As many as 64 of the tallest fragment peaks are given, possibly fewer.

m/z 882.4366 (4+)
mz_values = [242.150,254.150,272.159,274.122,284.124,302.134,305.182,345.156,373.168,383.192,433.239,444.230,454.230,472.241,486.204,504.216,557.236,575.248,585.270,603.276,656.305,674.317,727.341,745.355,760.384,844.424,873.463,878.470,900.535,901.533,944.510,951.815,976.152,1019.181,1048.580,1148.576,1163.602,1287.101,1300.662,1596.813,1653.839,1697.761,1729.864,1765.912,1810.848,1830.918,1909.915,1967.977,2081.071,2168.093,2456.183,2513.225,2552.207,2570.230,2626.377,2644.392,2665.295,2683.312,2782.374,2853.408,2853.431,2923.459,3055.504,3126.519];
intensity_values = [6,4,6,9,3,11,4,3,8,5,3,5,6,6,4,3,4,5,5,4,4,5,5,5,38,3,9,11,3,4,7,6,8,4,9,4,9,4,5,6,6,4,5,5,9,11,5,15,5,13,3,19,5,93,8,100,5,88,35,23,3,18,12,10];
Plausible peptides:
1) VATEAMAAVLGGC[Carbamidomethyl]QSLHTNSRDEALALPTEQSAK (very high)
Mods: carbamidomethylation on C13 | Monoisotopic mass: 3525.7192 Da | Explained intensity: 68% | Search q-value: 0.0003 | Measured neutral mass: 3525.717 Da
Peaks accounted for:
- AAV internal, 242.150
- b3-H2O, 254.150
- b3, 272.159
- AMA internal, 274.122
- ATE-H2O internal, 284.124
- ATE internal, 302.134
- y3, 305.182
- AMAA internal, 345.156
- ATEA internal, 373.168
- b4-H2O, 383.192
- y4, 433.239
- b5-H2O, 454.230
- b5, 472.241
- b6-H2O, 585.270
- b6, 603.276
- b7-H2O, 656.305
- b7, 674.317
- b8-H2O, 727.341
- b8, 745.355
- y7, 760.384
- b9, 844.424
- y8, 873.463
- y9, 944.510
- y27 3+, 951.815
- y29 3+, 1019.181
- y21 2+, 1148.576
- y16, 1729.864
- y17, 1830.918
- y18, 1967.977
- y19, 2081.071
- y20, 2168.093
- y22, 2456.183
- y23, 2513.225
- y24-H2O, 2552.207
- y24, 2570.230
- y25-H2O, 2665.295
- y25, 2683.312
- y26, 2782.374
- y27, 2853.408
- y29, 3055.504
- y30, 3126.519

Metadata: The sample is from Nitrososphaera viennensis EN76. Experimental condition: strain: EN76; material: cells; treatment: copper limitation (TETA chelator); time: 13 days; extract: TRIzol protein extract. The proteins had been digested by trypsin. Tandem mass spectra were obtained on Q Exactive Plus. Fragment m/z values are singly charged equivalents where a charge could be assigned, and as recorded otherwise.